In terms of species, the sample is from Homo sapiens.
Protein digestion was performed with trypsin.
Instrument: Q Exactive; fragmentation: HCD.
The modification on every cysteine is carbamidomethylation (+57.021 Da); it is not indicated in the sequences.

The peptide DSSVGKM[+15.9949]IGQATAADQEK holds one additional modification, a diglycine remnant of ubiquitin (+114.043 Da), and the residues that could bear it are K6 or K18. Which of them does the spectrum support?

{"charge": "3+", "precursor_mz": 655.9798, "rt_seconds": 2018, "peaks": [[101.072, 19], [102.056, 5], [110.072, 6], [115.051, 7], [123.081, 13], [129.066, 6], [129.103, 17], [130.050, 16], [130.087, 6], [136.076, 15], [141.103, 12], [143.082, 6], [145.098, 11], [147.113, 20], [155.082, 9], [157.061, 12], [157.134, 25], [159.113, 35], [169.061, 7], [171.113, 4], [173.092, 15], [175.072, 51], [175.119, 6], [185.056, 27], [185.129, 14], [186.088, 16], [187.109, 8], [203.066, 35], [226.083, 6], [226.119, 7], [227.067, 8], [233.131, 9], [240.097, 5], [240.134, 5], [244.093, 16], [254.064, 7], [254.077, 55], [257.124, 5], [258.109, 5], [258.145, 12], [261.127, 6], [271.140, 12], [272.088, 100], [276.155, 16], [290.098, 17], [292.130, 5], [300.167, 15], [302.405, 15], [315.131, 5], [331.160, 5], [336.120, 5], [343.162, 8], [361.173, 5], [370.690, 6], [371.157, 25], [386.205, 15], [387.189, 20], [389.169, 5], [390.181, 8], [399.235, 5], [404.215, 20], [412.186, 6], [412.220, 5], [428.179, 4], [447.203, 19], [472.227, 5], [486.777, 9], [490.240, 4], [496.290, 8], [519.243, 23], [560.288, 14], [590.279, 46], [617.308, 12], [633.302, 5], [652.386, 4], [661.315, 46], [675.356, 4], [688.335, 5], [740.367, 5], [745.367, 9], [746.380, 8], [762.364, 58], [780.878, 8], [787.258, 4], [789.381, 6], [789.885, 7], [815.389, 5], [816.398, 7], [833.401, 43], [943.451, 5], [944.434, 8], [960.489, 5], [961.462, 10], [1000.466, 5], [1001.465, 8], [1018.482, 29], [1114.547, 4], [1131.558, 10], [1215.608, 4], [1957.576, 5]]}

The signal assigned to y_5 at 590.279, y_6 at 661.315 and y_7 at 762.364 is compatible with K6 and not with K18. K6 is the site: DSSVGK[+114.0429]M[+15.9949]IGQATAADQEK.

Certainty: very strong
Marked peaks: 101.072 is imm Q, 102.056 is imm E, 129.103 is y_1-H2O, 130.087 is y_1-NH3, 143.082 is int. AA, 145.098 is int. AT-CO, 147.113 is y_1, 155.082 is int. AT-H2O, 159.113 is int. SV-CO, 171.113 is int. IG, 173.092 is int. AT, 175.072 is a_2, 185.056 is b_2-H2O, 186.088 is int. GQ, 187.109 is int. SV, 203.066 is b_2, 233.131 is int. M[+15.9949]I-CO, 240.097 is int. QE-H2O, 244.093 is int. DQ, 257.124 is int. GQA, 258.109 is int. QE, 258.145 is y_2-H2O, 261.127 is int. M[+15.9949]I, 272.088 is b_3-H2O, 276.155 is y_2, 290.098 is b_3, 300.167 is int. GK[+114.0429], 315.131 is int. ADQ, 331.160 is y_6 2+, 361.173 is a_4, 371.157 is b_4-H2O, 386.205 is y_3-H2O, 387.189 is y_3-NH3, 389.169 is b_4, 390.181 is int. K[+114.0429]M[+15.9949], 399.235 is int. VGK[+114.0429], 404.215 is y_3, 428.179 is b_5-H2O, 447.203 is int. GK[+114.0429]M[+15.9949], 472.227 is y_9-H2O 2+, 519.243 is y_4, 560.288 is int. GK[+114.0429]M[+15.9949]I, 590.279 is y_5, 661.315 is y_6, 688.335 is b_6, 762.364 is y_7, 780.878 is y_14-NH3 2+, 789.381 is y_14 2+, 789.885 is y_14 2+ M+1, 815.389 is y_8-H2O, 833.401 is y_8, 943.451 is y_9-H2O, 944.434 is y_9-NH3, 961.462 is y_9, 1000.466 is y_10-H2O, 1001.465 is y_10-NH3, 1018.482 is y_10, 1114.547 is y_11-NH3, 1131.558 is y_11